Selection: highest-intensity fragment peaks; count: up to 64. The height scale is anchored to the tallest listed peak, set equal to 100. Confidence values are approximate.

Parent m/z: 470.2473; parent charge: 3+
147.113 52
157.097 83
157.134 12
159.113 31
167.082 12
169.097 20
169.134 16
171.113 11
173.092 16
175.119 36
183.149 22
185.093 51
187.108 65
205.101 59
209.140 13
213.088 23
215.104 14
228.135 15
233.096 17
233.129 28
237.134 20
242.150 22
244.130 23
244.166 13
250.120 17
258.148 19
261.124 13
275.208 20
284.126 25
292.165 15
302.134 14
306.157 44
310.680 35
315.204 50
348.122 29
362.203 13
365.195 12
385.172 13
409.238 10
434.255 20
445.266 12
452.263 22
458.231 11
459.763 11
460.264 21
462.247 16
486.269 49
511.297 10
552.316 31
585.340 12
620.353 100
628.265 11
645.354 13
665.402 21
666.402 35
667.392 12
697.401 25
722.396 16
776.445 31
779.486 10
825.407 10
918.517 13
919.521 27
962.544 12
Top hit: TMDVSVGVPAHPAK
How sure: 0.99
Alternative assignments: n/a
Mods: none
Elemental formula: C61H101N17O19S
Calculated mass: 1407.7180 Da
Precursor error: +1.4 ppm
Explained intensity: 33%
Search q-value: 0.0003
Precursor neutral mass: 1407.720 Da
Fragment assignments: 147.113 = y_1, 205.101 = a_2, 233.096 = b_2, 244.130 = int SVG, 302.134 = int DVS, 306.157 = int PAH, 310.680 = y_6++, 315.204 = y_3, 348.122 = b_3, 434.255 = y_4-H2O, 452.263 = y_4, 620.353 = y_6, 776.445 = y_8, 962.544 = y_10
Further peaks fit a co-eluting peptide: DPATDQLINYKK/3 at m/z 469.25, with 213.088 = b_2, 275.208 = y_2, 284.126 = b_3, 385.172 = b_4, 552.316 = y_4, 665.402 = y_5

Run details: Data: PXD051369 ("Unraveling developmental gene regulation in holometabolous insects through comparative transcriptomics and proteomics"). The analysed material came from Bombyx mori. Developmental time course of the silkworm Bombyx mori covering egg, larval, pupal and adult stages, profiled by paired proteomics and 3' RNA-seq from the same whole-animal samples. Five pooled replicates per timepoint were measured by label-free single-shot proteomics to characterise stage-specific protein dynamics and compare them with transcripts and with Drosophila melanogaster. Sample details: material: whole animal; time: pupa, day 3 post-pupation; stage: pupa. Proteolysis was carried out with trypsin. The spectra come from Orbitrap Exploris 480, and fragmentation was by HCD.